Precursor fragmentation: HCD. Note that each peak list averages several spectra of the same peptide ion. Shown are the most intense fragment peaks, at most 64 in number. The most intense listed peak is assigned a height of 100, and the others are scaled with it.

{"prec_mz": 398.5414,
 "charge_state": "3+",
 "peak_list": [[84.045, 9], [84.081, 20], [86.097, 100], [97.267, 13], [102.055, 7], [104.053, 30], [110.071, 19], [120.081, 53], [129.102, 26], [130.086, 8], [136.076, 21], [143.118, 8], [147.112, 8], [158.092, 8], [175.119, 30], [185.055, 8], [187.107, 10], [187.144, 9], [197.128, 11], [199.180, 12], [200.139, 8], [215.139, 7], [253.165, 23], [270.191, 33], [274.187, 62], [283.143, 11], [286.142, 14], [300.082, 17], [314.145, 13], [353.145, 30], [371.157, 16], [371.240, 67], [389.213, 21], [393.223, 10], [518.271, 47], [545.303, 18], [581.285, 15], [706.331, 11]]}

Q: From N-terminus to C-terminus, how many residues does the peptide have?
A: 10 amino acid residues.

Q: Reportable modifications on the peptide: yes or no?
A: No modifications to list.

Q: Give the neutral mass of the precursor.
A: In daltons, 1192.602, from (m/z − 1.00728) × 3.

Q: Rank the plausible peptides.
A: RVFDMGVDVR
Confidence in the match: 0.99
Lower-ranked matches: none close

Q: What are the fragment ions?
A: 104.053 = immonium M, 120.081 = b2-NH3++, 158.092 = y1-NH3, 175.119 = y1, 274.187 = y2, 389.213 = y3, 518.271 = b4, 545.303 = y5, 706.331 = b6

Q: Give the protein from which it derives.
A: Arabinose 5-phosphate isomerase KdsD (kdsD, P45395), residues 260 to 269.

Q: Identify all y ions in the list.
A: y1, y2, y3 and y5.

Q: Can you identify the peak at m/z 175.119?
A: m/z 175.119 represents y1, namely the last residue (R), charge 1+.